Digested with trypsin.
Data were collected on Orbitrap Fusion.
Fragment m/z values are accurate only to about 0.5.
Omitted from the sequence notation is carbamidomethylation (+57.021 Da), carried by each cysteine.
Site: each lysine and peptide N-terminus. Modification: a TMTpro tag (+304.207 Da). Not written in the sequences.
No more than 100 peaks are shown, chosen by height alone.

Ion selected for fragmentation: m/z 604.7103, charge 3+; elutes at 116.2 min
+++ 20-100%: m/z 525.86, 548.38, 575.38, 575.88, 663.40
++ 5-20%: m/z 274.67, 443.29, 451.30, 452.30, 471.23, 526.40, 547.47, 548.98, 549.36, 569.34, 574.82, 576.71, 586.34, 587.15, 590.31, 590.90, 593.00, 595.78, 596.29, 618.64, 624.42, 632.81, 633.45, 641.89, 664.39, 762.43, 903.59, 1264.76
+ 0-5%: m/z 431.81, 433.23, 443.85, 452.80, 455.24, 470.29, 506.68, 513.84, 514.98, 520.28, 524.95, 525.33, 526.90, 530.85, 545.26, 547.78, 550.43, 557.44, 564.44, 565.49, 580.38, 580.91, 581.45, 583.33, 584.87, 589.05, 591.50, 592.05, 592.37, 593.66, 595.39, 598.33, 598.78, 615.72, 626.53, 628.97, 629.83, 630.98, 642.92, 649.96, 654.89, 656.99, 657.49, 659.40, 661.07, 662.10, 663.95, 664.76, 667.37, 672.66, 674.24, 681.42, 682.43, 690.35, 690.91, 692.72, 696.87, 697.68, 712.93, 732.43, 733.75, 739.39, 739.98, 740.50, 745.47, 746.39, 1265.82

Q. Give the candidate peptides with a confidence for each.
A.
* ITLLSAFVDPK	0.99

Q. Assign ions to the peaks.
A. 451.30 is y1, 548.38 is y2, 274.67 is y2^2+, 663.40 is y3, 762.43 is y4, 455.24 is y5^2+, 590.90 is y8^2+, 903.59 is b6, 452.30 is b6^2+, 525.86 is b7^2+, 575.38 is b8^2+, 1264.76 is b9, 632.81 is b9^2+, 1265.82 is b9 isotope

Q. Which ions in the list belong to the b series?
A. b6, b7, b8 and b9.